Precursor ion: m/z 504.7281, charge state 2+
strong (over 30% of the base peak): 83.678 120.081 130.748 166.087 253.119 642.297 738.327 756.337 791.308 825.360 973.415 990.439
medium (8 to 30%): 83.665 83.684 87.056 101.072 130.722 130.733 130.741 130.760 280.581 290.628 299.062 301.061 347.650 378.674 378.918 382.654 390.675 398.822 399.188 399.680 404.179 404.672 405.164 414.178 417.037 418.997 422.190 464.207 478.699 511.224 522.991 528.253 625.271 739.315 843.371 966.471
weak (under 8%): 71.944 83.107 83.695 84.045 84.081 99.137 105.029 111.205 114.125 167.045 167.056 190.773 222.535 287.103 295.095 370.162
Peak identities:
m/z 166.087: y1 +F
m/z 253.119: y2 +S
m/z 528.253: b5
m/z 642.297: b6 +N
m/z 756.337: b7 +N
m/z 378.674: b7++
m/z 843.371: b8 +S
m/z 422.190: b8++
m/z 511.224: b5-NH3
m/z 625.271: b6-NH3
m/z 738.327: b7-H2O
m/z 739.315: b7-NH3
m/z 370.162: b7-NH3++
m/z 825.360: b8-H2O
m/z 101.072: a1
m/z 84.045: imm(E-H2O)
m/z 87.056: imm(N)
m/z 120.081: imm(F)
Sequence: QERGGNNSF - firm, 98%
Modifications: none | Calculated monoisotopic mass: 1007.4421 Da | Precursor mass error: -0.4 ppm | Share of listed intensity explained: 41% | Cleavages seen: 4 of 8 | Protein match: Signal recognition particle receptor subunit alpha (SRPRA, P08240) | Position in protein: 39-47 | Stretches of unproven order: Q1-G5

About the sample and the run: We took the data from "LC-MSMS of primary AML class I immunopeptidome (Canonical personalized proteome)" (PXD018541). Derived from Homo sapiens. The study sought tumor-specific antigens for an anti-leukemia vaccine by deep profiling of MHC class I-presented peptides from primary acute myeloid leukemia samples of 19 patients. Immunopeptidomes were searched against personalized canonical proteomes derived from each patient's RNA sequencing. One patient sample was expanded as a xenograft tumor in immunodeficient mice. Note that the peptides were measured with no protease digestion. The spectra were recorded on Q Exactive HF.